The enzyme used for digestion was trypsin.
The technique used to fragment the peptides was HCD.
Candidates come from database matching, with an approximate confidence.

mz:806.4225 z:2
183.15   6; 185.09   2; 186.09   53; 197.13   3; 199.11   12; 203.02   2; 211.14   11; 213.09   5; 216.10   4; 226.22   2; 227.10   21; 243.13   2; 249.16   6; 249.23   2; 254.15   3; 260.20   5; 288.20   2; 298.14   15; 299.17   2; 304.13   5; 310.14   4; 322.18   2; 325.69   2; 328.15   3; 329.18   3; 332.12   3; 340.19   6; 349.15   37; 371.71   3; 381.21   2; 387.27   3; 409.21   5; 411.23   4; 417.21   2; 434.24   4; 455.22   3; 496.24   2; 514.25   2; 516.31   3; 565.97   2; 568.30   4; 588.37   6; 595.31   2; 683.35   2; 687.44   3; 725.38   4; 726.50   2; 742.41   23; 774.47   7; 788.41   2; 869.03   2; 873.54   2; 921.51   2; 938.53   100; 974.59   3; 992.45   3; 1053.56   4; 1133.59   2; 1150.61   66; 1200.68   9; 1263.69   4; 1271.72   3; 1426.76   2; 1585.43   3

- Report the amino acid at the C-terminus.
  It is arginine (R).

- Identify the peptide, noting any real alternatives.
  * GQYLPDPVPEEVLR: firm

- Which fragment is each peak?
  183.15	internal LP-CO
185.09	internal PD-CO
186.09	b2
197.13	internal PV
199.11	internal PE-CO
211.14	internal LP
213.09	internal PD
227.10	internal PE
288.20	y2
310.14	internal PDP
332.12	b3-NH3
349.15	b3
387.27	y3
409.21	internal PDPV
455.22	internal VPEE
516.31	y4
725.38	y6-NH3
742.41	y6
921.51	y8-NH3
938.53	y8
1053.56	y9
1133.59	y10-NH3
1150.61	y10
1263.69	y11
1426.76	y12

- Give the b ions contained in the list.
  b2 and b3.

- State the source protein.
  5,6-dimethylbenzimidazole synthase (CT0937, Q8KDV7), residues 23 to 36.

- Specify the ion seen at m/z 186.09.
  m/z 186.09 represents b2, namely the first 2 residues (GQ), charge 1+.